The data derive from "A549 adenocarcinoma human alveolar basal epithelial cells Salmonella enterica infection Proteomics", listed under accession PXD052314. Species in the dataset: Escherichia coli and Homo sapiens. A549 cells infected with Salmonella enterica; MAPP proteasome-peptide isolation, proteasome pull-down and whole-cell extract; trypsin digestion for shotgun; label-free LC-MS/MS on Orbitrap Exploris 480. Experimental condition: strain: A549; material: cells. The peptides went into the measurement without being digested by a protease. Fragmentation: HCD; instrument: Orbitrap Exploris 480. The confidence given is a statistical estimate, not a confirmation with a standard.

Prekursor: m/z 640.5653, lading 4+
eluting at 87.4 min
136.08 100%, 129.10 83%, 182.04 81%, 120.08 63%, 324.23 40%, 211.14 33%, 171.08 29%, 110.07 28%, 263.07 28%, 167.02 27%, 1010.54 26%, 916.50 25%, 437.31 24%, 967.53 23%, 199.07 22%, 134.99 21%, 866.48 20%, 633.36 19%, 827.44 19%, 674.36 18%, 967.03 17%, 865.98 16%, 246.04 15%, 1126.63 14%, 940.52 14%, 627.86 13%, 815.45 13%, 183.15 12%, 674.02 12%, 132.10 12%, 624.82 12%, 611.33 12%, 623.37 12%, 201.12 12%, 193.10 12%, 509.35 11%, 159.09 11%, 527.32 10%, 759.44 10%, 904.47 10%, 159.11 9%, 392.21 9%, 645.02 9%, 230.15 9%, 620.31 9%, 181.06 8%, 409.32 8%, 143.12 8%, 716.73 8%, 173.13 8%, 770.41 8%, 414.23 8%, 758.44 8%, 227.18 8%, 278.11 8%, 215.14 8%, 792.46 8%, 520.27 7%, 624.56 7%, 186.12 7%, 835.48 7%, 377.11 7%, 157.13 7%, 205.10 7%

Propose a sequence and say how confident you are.
* DM(ox)GGYSTTTDFIKSVIGHLQTKGS, 99%

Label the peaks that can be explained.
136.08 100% [Y immonium], 129.10 83% [?], 182.04 81% [?], 120.08 63% [F immonium], 324.23 40% [?], 211.14 33% [?], 171.08 29% [?], 110.07 28% [H immonium], 263.07 28% [b2], 167.02 27% [?], 1010.54 26% [y19^2], 916.50 25% [y17^2], 437.31 24% [?], 967.53 23% [y18^2+i], 199.07 22% [b2-CH4SO], 134.99 21% [?], 866.48 20% [y16^2+i], 633.36 19% [y6], 827.44 19% [y8], 674.36 18% [y19^3+i], 967.03 17% [y18^2], 865.98 16% [y16^2], 246.04 15% [?], 1126.63 14% [y11], 940.52 14% [y9], 627.86 13% [y12^2], 815.45 13% [y15^2], 183.15 12% [?], 674.02 12% [y19^3], 132.10 12% [?], 624.82 12% [p-CH4SO^4+i], 611.33 12% [y17^3], 623.37 12% [?], 201.12 12% [?], 193.10 12% [?], 509.35 11% [?], 159.09 11% [?], 527.32 10% [?], 759.44 10% [?], 904.47 10% [?], 159.11 9% [?], 392.21 9% [y4], 645.02 9% [y18^3], 230.15 9% [?], 620.31 9% [?], 181.06 8% [?], 409.32 8% [?], 143.12 8% [?], 716.73 8% [?], 173.13 8% [?], 770.41 8% [y7], 414.23 8% [y8^2], 758.44 8% [?], 227.18 8% [?], 278.11 8% [int GGY], 215.14 8% [?], 792.46 8% [?], 520.27 7% [y5], 624.56 7% [p-CH4SO^4], 186.12 7% [?], 835.48 7% [?], 377.11 7% [b4], 157.13 7% [?], 205.10 7% [?]

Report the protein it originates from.
Isocitrate dehydrogenase [NAD] subunit beta, mitochondrial (IDH3B, O43837, Homo sapiens), residues 362 to 385.

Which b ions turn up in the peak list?
b2 and b4.